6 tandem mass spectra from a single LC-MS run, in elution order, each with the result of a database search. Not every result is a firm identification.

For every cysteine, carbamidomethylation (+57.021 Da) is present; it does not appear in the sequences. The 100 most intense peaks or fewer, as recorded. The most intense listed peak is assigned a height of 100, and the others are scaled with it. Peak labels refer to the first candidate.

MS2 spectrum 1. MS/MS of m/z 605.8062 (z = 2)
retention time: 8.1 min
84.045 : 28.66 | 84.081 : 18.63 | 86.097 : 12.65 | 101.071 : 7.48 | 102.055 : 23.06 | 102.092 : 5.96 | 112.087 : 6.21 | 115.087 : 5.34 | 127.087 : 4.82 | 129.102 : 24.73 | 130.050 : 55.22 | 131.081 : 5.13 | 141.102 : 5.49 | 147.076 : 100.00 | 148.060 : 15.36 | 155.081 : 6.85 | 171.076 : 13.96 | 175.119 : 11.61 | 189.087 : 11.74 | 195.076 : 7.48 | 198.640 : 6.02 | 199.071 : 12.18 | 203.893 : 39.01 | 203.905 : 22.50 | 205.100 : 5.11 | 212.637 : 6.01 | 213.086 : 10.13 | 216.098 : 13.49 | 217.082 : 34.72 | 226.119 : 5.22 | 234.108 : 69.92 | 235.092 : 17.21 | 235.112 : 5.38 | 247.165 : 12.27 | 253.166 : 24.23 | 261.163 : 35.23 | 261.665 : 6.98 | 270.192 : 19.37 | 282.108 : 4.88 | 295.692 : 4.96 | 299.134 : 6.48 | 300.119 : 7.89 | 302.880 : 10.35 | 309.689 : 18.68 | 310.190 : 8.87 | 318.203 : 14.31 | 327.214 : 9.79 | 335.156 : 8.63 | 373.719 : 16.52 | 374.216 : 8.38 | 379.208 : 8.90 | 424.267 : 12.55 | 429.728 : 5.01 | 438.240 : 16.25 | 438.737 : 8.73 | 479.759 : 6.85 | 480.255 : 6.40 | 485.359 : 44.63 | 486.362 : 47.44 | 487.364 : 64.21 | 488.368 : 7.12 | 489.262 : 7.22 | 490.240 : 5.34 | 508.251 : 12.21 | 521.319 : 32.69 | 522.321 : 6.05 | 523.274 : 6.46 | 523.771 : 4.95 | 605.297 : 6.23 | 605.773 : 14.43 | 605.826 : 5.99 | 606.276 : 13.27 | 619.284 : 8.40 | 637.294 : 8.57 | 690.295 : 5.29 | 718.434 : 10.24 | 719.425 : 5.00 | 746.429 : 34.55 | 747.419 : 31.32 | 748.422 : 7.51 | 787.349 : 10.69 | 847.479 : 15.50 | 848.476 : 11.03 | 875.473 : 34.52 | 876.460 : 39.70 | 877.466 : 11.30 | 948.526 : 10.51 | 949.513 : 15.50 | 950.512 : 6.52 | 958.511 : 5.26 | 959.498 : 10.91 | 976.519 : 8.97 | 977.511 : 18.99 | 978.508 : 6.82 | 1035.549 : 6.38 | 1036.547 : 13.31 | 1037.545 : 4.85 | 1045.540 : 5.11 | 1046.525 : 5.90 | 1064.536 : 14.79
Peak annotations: [(147.08, "y1 +Q"), (234.11, "y2 +S"), (335.16, "y3 +T"), (690.30, "y6 +PQ[+0.9840]E"), (787.35, "y7 +P"), (270.19, "b2 +LR"), (327.21, "b3 +G"), (424.27, "b4 +P"), (521.32, "b5 +P"), (261.16, "b5^2"), (309.69, "b6^2 +P"), (747.42, "b7 +Q[+0.9840]"), (374.22, "b7^2"), (876.46, "b8 +E"), (977.51, "b9 +T"), (489.26, "b9^2"), (1064.54, "b10 +S"), (130.05, "y1-NH3"), (216.10, "y2-H2O"), (217.08, "y2-NH3"), (253.17, "b2-NH3"), (429.73, "b8-H2O^2"), (959.50, "b9-H2O"), (480.26, "b9-H2O^2"), (1046.53, "b10-H2O"), (949.51, "a9"), (1036.55, "a10"), (127.09, "internal GP-CO"), (155.08, "internal GP"), (171.08, "internal TS-H2O"), (189.09, "internal TS"), (84.05, "imm. E-H2O"), (86.10, "imm. L/I"), (101.07, "imm. Q"), (102.06, "imm. E"), (112.09, "imm. R-NH3"), (235.11, "y2 iso1"), (261.67, "b5^2 iso1"), (310.19, "b6^2 iso1"), (522.32, "b5 iso1"), (748.42, "b7 iso1"), (877.47, "b8 iso1"), (950.51, "a9 iso1"), (978.51, "b9 iso1"), (1037.55, "a10 iso1")]
Assignment: LRGPPPQ[+0.9840]ETSQ (prob. 0.70); alternatively LRGPPPQETSQ[+0.9840] (prob. 0.10); alternatively LRGPPPQETSQ isolated at M+1 (prob. 0.05)
Protein: Isoform 2 of Myosin-11 (Myh11, O08638-2); Residues: 1928-1938; Measured neutral mass: 1209.598 Da

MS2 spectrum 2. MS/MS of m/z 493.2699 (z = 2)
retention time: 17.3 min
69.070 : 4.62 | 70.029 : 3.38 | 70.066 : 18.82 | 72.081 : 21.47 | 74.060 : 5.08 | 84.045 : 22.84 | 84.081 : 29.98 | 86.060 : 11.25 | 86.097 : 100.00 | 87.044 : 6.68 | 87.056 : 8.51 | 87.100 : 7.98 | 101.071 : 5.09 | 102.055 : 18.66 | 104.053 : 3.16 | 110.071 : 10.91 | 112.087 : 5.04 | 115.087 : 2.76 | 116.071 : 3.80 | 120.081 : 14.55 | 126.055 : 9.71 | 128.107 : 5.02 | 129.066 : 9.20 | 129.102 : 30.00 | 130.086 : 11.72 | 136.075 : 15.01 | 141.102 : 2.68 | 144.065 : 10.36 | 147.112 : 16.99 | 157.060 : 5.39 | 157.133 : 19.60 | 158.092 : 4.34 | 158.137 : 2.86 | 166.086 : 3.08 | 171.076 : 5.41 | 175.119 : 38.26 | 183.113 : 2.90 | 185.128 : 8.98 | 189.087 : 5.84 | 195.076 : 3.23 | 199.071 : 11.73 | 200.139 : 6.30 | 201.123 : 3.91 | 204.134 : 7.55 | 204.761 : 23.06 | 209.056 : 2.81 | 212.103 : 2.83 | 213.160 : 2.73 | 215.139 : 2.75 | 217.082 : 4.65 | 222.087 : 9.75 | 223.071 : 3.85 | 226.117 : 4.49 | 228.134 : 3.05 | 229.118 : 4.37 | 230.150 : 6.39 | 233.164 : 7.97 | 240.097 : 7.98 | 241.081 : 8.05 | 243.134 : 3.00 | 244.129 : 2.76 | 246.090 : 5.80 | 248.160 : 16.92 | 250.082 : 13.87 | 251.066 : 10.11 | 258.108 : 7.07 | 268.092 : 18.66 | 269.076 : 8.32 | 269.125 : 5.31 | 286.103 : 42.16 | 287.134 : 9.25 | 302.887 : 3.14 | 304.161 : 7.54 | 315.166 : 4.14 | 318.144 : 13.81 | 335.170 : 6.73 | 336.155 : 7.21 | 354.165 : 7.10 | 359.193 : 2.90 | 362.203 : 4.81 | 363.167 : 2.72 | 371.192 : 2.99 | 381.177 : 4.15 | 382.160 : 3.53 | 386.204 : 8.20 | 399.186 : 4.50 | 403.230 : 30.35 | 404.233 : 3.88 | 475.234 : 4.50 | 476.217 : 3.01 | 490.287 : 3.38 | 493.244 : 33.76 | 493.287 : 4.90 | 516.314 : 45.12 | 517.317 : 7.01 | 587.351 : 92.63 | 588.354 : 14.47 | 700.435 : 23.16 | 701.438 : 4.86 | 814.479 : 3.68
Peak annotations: [(175.12, "y1 +R"), (304.16, "y2 +E"), (403.23, "y3 +V"), (516.31, "y4 +I"), (587.35, "y5 +A"), (700.44, "y6 +I"), (814.48, "y7 +N"), (286.10, "b2 +[+42.0106]-EN"), (399.19, "b3 +I"), (158.09, "y1-NH3"), (287.13, "y2-NH3"), (386.20, "y3-NH3"), (268.09, "b2-H2O"), (269.08, "b2-NH3"), (381.18, "b3-H2O"), (382.16, "b3-NH3"), (144.07, "a1"), (258.11, "a2"), (371.19, "a3"), (157.13, "internal IA-CO"), (185.13, "internal IA"), (200.14, "internal NI-CO"), (201.12, "internal VE-CO"), (213.16, "internal IV"), (228.13, "internal NI"), (229.12, "internal VE"), (72.08, "imm. V"), (84.05, "imm. E-H2O"), (86.10, "imm. L/I"), (87.06, "imm. N"), (102.06, "imm. E"), (112.09, "imm. R-NH3"), (87.10, "imm. L/I iso1"), (158.14, "internal IA-CO iso1"), (404.23, "y3 iso1"), (517.32, "y4 iso1"), (588.35, "y5 iso1"), (701.44, "y6 iso1")]
Assignment: [+42.0106]-ENIAIVER (prob. 0.85)
Formula: C42H72N12O15; Calculated mass: 984.5240 Da; Measured neutral mass: 984.525 Da; Stretches of unproven order: none

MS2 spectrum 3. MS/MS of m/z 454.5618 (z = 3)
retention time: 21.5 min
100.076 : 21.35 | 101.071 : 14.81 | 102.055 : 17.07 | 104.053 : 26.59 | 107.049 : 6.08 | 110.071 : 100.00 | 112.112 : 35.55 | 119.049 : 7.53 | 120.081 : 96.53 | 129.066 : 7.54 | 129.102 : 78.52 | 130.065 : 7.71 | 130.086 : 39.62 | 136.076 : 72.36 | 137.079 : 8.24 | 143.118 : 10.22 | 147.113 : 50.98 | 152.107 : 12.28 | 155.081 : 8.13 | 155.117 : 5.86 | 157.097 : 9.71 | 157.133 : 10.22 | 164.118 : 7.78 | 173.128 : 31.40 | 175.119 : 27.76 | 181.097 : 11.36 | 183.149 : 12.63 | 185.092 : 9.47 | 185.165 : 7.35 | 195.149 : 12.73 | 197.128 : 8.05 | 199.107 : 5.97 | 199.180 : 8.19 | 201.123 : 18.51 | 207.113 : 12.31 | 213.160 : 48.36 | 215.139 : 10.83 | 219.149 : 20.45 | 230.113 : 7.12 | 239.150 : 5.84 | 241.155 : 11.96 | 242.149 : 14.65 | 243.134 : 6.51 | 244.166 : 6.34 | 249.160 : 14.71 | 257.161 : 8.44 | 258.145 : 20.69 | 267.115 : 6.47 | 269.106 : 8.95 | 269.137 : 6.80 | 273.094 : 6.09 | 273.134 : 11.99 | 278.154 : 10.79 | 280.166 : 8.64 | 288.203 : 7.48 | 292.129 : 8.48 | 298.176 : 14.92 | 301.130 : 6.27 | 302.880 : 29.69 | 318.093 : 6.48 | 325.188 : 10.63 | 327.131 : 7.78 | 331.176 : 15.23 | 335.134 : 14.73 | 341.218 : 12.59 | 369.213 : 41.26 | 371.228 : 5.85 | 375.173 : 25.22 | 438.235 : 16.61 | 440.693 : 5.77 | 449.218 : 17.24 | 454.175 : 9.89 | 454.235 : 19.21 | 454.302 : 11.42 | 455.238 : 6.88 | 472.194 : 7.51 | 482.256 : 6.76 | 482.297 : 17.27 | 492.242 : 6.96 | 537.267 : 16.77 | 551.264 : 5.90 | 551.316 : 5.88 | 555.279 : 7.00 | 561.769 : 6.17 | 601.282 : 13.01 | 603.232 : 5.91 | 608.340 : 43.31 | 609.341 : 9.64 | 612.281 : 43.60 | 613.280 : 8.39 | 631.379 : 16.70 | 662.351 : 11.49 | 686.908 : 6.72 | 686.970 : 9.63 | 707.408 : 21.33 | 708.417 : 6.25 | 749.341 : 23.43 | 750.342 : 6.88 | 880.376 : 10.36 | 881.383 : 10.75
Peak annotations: [(147.11, "y1 +K"), (278.15, "y2 +M"), (449.22, "y4 +GN"), (612.28, "y5 +Y"), (749.34, "y6 +H"), (375.17, "y6^2"), (880.38, "y7 +M"), (440.69, "y7^2"), (241.16, "b2 +[+26.0157]-LT"), (298.18, "b3 +G"), (369.21, "b4 +A"), (482.30, "b5 +I"), (129.10, "y1-H2O"), (130.09, "y1-NH3"), (280.17, "b3-H2O"), (112.11, "a1"), (213.16, "a2"), (341.22, "a4"), (454.30, "a5"), (230.11, "internal TGA"), (242.15, "internal GAI"), (335.13, "internal YGN"), (472.19, "internal HYGN"), (104.05, "imm. M"), (110.07, "imm. H"), (136.08, "imm. Y"), (137.08, "imm. Y iso1"), (613.28, "y5 iso1"), (750.34, "y6 iso1"), (881.38, "y7 iso1")]
Assignment: [+26.0157]-LTGAIMHYGNMK (prob. 0.85)
Calculated mass: 1360.6632 Da; Protein: Myosin-6 (Myh6, Q02566); Residues: 353-364; Measured neutral mass: 1360.664 Da; Stretches of unproven order: L1-T2, G9-N10

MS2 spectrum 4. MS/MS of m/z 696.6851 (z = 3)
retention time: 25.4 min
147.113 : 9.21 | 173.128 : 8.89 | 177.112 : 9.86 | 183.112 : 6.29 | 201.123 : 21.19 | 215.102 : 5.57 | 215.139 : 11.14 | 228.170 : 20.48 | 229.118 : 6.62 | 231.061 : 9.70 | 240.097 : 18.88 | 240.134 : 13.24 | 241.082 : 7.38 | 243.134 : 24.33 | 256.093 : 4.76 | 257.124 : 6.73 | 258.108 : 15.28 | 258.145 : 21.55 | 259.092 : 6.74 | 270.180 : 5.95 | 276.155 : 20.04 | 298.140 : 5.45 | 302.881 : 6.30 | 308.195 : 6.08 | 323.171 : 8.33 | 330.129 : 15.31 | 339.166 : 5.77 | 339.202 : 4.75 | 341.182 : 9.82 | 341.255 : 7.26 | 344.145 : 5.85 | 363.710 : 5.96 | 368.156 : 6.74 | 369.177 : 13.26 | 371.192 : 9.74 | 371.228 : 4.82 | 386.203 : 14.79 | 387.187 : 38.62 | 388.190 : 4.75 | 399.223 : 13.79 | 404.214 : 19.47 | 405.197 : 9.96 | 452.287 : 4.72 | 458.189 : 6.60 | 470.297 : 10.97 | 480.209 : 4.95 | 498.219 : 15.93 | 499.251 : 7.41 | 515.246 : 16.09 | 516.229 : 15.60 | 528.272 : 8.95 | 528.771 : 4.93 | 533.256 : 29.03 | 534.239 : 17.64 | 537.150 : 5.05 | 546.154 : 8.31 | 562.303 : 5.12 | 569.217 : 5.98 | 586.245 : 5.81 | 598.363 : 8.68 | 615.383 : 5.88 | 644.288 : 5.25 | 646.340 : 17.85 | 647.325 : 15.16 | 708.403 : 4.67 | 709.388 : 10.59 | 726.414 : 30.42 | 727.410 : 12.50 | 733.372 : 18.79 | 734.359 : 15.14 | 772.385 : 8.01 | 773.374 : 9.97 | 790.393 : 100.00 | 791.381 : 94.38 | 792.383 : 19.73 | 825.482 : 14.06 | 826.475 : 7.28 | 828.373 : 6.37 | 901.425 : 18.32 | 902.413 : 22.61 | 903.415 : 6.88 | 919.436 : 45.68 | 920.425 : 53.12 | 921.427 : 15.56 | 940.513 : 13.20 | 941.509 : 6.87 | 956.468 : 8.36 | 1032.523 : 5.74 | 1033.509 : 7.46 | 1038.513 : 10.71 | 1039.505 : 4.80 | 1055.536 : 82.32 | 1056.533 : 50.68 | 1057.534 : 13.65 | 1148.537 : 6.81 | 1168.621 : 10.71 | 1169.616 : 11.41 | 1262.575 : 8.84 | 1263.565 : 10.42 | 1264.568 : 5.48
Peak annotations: [(147.11, "y1 +K"), (276.16, "y2 +E"), (404.21, "y3 +Q"), (533.26, "y4 +E"), (646.34, "y5 +L"), (733.37, "y6 +S"), (790.39, "y7 +G"), (919.44, "y8 +E"), (1032.52, "y9 +L"), (1262.58, "y11 +DD"), (228.17, "b2 +VK"), (341.26, "b3 +L"), (470.30, "b4 +E"), (726.41, "b6 +QQ"), (363.71, "b6^2"), (825.48, "b7 +V"), (940.51, "b8 +D"), (1055.54, "b9 +D"), (528.27, "b9^2"), (1168.62, "b10 +L"), (258.15, "y2-H2O"), (386.20, "y3-H2O"), (387.19, "y3-NH3"), (515.25, "y4-H2O"), (516.23, "y4-NH3"), (772.39, "y7-H2O"), (773.37, "y7-NH3"), (901.43, "y8-H2O"), (902.41, "y8-NH3"), (452.29, "b4-H2O"), (708.40, "b6-H2O"), (709.39, "b6-NH3"), (1038.51, "b9-NH3"), (173.13, "internal SL-CO"), (183.11, "internal SL-H2O"), (201.12, "internal SL"), (215.10, "internal VD"), (215.14, "internal LE-CO"), (229.12, "internal DL"), (231.06, "internal DD"), (240.10, "internal EQ-H2O"), (243.13, "internal LE"), (257.12, "internal QQ"), (258.11, "internal EQ"), (330.13, "internal VDD"), (344.15, "internal DDL"), (371.19, "internal LEQ"), (371.23, "internal KLE"), (458.19, "internal QVDD"), (499.25, "internal LEQQ"), (388.19, "y3-NH3 iso1"), (528.77, "b9^2 iso1"), (903.42, "y8-NH3 iso1"), (941.51, "b8 iso1"), (1056.53, "b9 iso1"), (1057.53, "b9 iso2"), (1169.62, "b10 iso1")]
Assignment: VKLEQQVDDLEGSLEQEK isolated at M+1 (prob. 0.90)
Formula: C88H147N23O35; Calculated mass: 2086.0430 Da; Measured neutral mass: 2087.033 Da (M+1 peak); Stretches of unproven order: V1-K2

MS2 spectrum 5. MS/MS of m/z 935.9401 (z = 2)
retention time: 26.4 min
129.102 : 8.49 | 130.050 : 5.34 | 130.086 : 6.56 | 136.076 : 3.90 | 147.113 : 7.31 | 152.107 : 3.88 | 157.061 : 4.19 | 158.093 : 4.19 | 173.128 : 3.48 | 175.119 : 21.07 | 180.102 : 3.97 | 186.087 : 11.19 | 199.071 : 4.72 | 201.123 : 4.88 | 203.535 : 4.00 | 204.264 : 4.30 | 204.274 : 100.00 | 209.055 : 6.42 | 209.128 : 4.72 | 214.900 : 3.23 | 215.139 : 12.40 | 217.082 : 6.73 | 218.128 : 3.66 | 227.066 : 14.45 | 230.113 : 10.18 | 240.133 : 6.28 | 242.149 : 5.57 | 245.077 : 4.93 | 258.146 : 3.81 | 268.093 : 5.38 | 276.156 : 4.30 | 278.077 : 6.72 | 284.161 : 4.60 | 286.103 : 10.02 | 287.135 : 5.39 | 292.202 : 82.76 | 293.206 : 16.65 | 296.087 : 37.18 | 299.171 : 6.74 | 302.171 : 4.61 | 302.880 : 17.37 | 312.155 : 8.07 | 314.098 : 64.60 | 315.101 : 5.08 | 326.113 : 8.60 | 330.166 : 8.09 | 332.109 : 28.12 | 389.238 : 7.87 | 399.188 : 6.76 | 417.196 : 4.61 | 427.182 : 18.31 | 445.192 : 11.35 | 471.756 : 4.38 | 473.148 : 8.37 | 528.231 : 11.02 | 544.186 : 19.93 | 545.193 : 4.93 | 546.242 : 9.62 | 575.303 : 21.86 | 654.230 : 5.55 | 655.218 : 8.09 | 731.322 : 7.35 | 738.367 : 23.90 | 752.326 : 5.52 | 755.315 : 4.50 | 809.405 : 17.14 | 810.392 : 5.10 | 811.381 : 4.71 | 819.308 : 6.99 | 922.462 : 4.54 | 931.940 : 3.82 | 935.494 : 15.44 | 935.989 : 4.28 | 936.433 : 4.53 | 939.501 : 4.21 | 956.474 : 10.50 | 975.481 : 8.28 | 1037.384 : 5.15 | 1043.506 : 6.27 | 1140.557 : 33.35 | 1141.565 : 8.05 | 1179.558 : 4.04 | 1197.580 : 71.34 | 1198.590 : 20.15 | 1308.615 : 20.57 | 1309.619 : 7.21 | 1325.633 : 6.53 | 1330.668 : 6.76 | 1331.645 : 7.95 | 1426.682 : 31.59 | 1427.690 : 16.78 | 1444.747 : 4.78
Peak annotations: [(147.11, "y1 +K"), (276.16, "y2 +E"), (389.24, "y3 +L"), (575.30, "y5 +GE"), (738.37, "y6 +Y"), (809.41, "y7 +A"), (956.47, "y8 +F"), (1043.51, "y9 +S"), (1140.56, "y10 +P"), (1197.58, "y11 +G"), (1325.63, "y12 +Q"), (1426.68, "y13 +T"), (245.08, "b2 +[+42.0106]-DS"), (332.11, "b3 +S"), (445.19, "b4 +I"), (546.24, "b5 +T"), (731.32, "b7 +QG"), (129.10, "y1-H2O"), (130.09, "y1-NH3"), (258.15, "y2-H2O"), (1179.56, "y11-H2O"), (1308.62, "y12-NH3"), (227.07, "b2-H2O"), (314.10, "b3-H2O"), (427.18, "b4-H2O"), (528.23, "b5-H2O"), (130.05, "a1"), (217.08, "a2"), (417.20, "a4"), (158.09, "internal QG-CO"), (173.13, "internal SI-CO"), (186.09, "internal QG"), (201.12, "internal SI"), (215.14, "internal IT"), (230.11, "internal TQ"), (284.16, "internal SIT-H2O"), (287.14, "internal TQG"), (302.17, "internal SIT"), (136.08, "imm. Y"), (315.10, "b3-H2O iso1"), (1141.57, "y10 iso1"), (1198.59, "y11 iso1"), (1309.62, "y12-NH3 iso1"), (1427.69, "y13 iso1")]
Assignment: [+42.0106]-DSSITQGPSFAYGELEK (prob. 0.85)
Formula: C82H123N19O31; Calculated mass: 1869.8632 Da; Protein: Myosin-11 (Myh11, A0A338P6K2); Residues: 207-223; Measured neutral mass: 1869.866 Da; Stretches of unproven order: D1-S2, G13-E14

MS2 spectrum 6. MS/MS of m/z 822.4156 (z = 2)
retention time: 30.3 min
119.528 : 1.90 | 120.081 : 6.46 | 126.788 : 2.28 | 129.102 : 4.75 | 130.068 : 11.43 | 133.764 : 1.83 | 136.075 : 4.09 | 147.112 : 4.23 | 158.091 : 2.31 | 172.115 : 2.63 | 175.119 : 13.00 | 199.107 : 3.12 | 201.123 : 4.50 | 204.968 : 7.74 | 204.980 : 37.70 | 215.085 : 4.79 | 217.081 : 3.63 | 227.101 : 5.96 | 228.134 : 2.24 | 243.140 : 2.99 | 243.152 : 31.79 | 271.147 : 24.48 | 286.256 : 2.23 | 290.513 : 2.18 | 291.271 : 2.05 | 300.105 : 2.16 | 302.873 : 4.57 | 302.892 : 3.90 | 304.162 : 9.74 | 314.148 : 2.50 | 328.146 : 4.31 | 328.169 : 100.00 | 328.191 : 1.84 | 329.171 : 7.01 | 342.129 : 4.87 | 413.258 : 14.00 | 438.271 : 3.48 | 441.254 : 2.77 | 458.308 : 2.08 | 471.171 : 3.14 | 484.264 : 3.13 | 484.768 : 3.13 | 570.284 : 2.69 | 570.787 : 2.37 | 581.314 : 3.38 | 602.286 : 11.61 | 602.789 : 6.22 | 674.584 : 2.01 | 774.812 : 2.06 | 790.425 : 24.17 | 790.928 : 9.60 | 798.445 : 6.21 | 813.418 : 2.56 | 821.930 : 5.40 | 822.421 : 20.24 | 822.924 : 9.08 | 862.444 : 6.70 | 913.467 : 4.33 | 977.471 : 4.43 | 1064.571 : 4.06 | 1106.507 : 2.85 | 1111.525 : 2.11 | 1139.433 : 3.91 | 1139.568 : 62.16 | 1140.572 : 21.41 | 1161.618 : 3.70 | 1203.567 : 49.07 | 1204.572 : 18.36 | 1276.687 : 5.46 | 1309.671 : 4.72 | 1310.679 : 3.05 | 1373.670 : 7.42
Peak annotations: [(175.12, "y1 +R"), (458.31, "y4 +GLL"), (862.44, "y7 +EQM[+15.9949]"), (977.47, "y8 +D"), (1106.51, "y9 +E"), (1203.57, "y10 +P"), (602.29, "y10^2"), (1373.67, "y12 +GI"), (271.15, "b2 +[+26.0157]-IM"), (328.17, "b3 +G"), (441.25, "b4 +I"), (158.09, "y1-NH3"), (798.45, "y7-CH4SO"), (913.47, "y8-CH4SO"), (1139.57, "y10-CH4SO"), (570.28, "y10-CH4SO^2"), (1309.67, "y12-CH4SO"), (243.15, "a2"), (413.26, "a4"), (199.11, "internal PE-CO"), (227.10, "internal PE"), (342.13, "internal PED"), (471.17, "internal PEDE"), (329.17, "b3 iso1"), (570.79, "y10-CH4SO^2 iso1"), (602.79, "y10^2 iso1"), (1140.57, "y10-CH4SO iso1"), (1204.57, "y10 iso1"), (1310.68, "y12-CH4SO iso1")]
Assignment: [+26.0157]-IMGIPEDEQM[+15.9949]GLLR (prob. 0.85)
Calculated mass: 1642.8059 Da; Protein: Myosin-9 (Myh9, Q8VDD5); Residues: 328-341; Measured neutral mass: 1642.817 Da; Stretches of unproven order: I1-M2, E8-M10, G11-L13

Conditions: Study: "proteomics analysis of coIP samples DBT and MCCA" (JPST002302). In terms of species, the sample is from Mus musculus. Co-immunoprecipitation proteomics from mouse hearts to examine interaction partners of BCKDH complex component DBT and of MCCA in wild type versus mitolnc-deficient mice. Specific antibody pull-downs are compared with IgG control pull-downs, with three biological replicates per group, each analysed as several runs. Recorded for this sample: treatment: IgG control pull-down. Digestion protease: trypsin. Fragmentation: HCD; instrument: Q Exactive.